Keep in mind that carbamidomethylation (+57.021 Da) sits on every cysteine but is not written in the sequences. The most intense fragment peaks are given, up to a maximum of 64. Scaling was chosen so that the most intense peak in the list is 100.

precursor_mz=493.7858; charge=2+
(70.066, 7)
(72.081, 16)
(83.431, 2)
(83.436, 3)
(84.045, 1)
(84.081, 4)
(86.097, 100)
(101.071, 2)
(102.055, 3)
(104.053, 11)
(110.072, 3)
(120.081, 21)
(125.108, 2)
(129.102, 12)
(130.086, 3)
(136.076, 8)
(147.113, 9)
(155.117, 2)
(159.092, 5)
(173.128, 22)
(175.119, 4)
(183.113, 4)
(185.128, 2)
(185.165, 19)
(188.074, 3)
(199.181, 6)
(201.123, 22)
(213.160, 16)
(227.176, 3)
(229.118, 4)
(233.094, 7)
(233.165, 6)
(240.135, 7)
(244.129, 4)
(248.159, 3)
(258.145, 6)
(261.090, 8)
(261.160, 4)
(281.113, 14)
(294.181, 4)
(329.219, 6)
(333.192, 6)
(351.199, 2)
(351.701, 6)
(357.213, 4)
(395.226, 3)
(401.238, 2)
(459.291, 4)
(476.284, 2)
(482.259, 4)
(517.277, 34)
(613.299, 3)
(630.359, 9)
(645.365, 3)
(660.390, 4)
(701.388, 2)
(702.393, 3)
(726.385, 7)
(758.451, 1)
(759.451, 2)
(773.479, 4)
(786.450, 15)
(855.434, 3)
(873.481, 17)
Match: LSGVIPSWK
Posterior probability: 0.99
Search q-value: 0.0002; Measured neutral mass: 985.557 Da; Order not shown by the fragments: P6-S7
Peak identities:
| m/z | ion |
|---|---|
| 147.113 | y1+ |
| 333.192 | y2+ |
| 517.277 | y4+ |
| 630.359 | y5+ |
| 786.450 | y7+ |
| 873.481 | y8+ |
| 201.123 | b2+ |
| 258.145 | b3+ |
| 357.213 | b4+ |
| 129.102 | y1-H2O+ |
| 130.086 | y1-NH3+ |
| 183.113 | b2-H2O+ |
| 240.135 | b3-H2O+ |
| 173.128 | a2+ |
| 329.219 | a4+ |
| 185.165 | internal-VI-CO |
| 213.160 | internal-VI |
| 244.129 | internal-SGV |
| 70.066 | P immonium |
| 72.081 | V immonium |
| 84.081 | K-NH3 immonium |
| 86.097 | L/I immonium |
| 159.092 | W immonium |

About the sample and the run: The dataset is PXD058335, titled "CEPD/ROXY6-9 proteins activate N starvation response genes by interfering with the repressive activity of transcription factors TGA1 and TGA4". The sample was obtained from Arabidopsis thaliana. Experimental condition: strain: Col-0; material: root; treatment: biotin 150 µM, 1 h; extract: streptavidin pull-down of biotinylated proteins. Protease: trypsin. The instrument used was Q Exactive HF. Processing: isotope clusters collapsed and converted to charge 1; other peaks left as measured.